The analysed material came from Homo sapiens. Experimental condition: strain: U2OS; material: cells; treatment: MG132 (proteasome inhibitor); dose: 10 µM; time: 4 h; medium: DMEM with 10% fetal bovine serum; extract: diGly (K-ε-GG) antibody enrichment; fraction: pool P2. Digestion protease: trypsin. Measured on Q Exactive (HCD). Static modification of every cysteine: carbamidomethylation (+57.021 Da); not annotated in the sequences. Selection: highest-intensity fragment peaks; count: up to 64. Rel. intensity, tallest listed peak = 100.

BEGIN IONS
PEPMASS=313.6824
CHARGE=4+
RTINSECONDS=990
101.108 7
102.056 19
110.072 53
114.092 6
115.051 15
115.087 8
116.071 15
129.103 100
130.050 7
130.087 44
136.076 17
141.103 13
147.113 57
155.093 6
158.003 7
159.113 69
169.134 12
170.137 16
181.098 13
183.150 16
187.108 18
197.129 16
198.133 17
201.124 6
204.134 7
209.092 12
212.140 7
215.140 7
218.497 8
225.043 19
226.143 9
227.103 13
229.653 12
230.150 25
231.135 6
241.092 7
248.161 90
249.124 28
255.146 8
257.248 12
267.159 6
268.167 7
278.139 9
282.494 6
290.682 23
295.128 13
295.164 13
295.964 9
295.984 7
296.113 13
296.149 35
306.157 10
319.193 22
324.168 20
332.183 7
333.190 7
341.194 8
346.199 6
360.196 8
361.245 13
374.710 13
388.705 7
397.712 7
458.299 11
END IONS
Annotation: 147.11: y1, 248.16: y2, 361.25: y3, 458.30: y4, 229.65: y4^2, 267.16: y8^4, 187.11: b2, 324.17: b3, 333.19: b5^2, 397.71: b6^2, 129.10: y1-H2O, 130.09: y1-NH3, 230.15: y2-H2O, 231.14: y2-NH3, 116.07: y2-NH3^2, 306.16: b3-H2O, 388.71: b6-H2O^2, 159.11: a2, 197.13: internal IT-H2O, 209.09: internal EP-H2O, 215.14: internal IT, 227.10: internal EP, 101.11: immonium K, 102.06: immonium E, 110.07: immonium H
Interpretation: SVHK(gg)VEPITK
Match confidence: 0.99
Alternative assignments: -
Modified residues: a diglycine remnant of ubiquitin on K4
Calculated mass: 1250.6983 Da
Mass error: +1.8 ppm
Share of listed intensity explained: 58%
Bond coverage: 7 of 9
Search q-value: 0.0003
Source protein: Proteasome subunit alpha type-2 (PSMA2, P25787)
Protein positions: 61-70
Taxon: Homo sapiens
Observed mass: 1250.700 Da
Residues whose order the peaks leave open: S1-V2, K4-V5